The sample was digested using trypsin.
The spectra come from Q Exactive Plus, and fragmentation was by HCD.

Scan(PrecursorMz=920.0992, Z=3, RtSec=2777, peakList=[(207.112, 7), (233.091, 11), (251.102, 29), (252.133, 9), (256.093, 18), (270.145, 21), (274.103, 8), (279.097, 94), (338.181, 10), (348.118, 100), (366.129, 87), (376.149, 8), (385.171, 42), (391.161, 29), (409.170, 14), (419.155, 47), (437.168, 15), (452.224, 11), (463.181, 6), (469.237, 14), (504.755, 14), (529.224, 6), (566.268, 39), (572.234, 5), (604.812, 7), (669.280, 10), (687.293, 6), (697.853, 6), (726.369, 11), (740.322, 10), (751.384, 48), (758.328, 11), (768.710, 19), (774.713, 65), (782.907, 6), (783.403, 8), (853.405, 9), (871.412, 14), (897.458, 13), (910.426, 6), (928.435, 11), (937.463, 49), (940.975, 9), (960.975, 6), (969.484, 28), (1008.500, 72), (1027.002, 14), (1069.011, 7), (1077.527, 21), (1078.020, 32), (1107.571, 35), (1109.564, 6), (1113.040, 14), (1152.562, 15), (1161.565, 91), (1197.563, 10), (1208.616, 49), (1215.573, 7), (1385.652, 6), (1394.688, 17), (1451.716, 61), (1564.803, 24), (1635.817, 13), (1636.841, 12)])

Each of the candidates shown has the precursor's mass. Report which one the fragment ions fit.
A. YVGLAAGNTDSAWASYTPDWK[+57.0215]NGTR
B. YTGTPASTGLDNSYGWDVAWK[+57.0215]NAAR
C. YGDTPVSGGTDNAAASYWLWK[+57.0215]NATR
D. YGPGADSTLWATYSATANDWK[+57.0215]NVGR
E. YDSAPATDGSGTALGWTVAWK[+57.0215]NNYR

Option E, YDSAPATDGSGTALGWTVAWK[+57.0215]NNYR. Matched ions (b and y): 0 for A, 0 for B, 3 for C, 0 for D and 27 for E.

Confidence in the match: strong, 90%
Peaks accounted for:
a2: 251.102
PAT-18 internal: 252.133
DSA-18 internal: 256.093
PAT internal: 270.145
DSA internal: 274.103
b2: 279.097
y2: 338.181
b3-18: 348.118
b3: 366.129
PATD internal: 385.171
a4: 409.170
b4-18: 419.155
b4: 437.168
y3: 452.224
y6(2+): 469.237
y7(2+): 504.755
PATDGS internal: 529.224
y4: 566.268
y9(2+): 604.812
y10(2+): 697.853
y11(2+): 726.369
y5: 751.384
y12(2+): 782.907
y12(2+) M+1: 783.403
y15(2+): 897.458
y6: 937.463
y16(2+): 940.975
y17-17(2+): 960.975
y17(2+): 969.484
y7: 1008.500
y18(2+): 1027.002
y19-17(2+): 1069.011
y19(2+): 1077.527
y19(2+) M+1: 1078.020
y8: 1107.571
y20(2+): 1113.040
y21-18(2+): 1152.562
y21(2+): 1161.565
y9: 1208.616
y10: 1394.688
y11: 1451.716
y12: 1564.803